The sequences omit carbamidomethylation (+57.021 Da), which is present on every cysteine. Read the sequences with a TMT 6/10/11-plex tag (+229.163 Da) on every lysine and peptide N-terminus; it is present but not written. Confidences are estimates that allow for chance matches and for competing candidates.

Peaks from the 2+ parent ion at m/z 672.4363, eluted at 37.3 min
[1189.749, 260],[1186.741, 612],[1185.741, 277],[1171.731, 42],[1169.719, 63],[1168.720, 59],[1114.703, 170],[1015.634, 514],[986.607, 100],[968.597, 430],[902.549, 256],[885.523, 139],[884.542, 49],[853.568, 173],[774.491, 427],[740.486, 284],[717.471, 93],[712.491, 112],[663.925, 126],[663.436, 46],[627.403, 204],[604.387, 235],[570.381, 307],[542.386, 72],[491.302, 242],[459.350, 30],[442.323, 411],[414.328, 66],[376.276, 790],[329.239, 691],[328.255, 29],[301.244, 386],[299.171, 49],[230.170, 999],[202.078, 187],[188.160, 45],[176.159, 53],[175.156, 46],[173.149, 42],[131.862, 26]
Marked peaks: 376.276 (y1 +K), 491.302 (y2 +D), 604.387 (y3 +I), 717.471 (y4 +L), 774.491 (y5 +G), 902.549 (y6 +Q), 1015.634 (y7 +L), 329.239 (b1 +V), 442.323 (b2 +L), 570.381 (b3 +Q), 627.403 (b4 +G), 740.486 (b5 +L), 853.568 (b6 +I), 968.597 (b7 +D), 884.542 (y6-18), 885.523 (y6-17), 301.244 (a1), 414.328 (a2), 542.386 (a3), 712.491 (a5), 663.436 (parent-18(2+)), 663.925 (parent-17(2+)), 299.171 (int. LQG), 230.170 (whole tag)
Candidate sequences:
- VLQGLIDK, 0.99
Elemental formula: C56[13C]8H112N12[15N]2O16
Calculated monoisotopic mass: 1342.8590 Da
Bond coverage: 7 of 7
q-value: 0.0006
Measured neutral mass: 1342.858 Da
Order taken from the database: none

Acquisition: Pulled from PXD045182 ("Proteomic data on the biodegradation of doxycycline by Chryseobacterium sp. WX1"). The sample was sourced from Chryseobacterium sp. P567. Sample details: strain: WX1; material: cells; time: 24 h; medium: doxycycline degradation medium. Enzyme: trypsin. These are HCD spectra acquired on Orbitrap Exploris 480.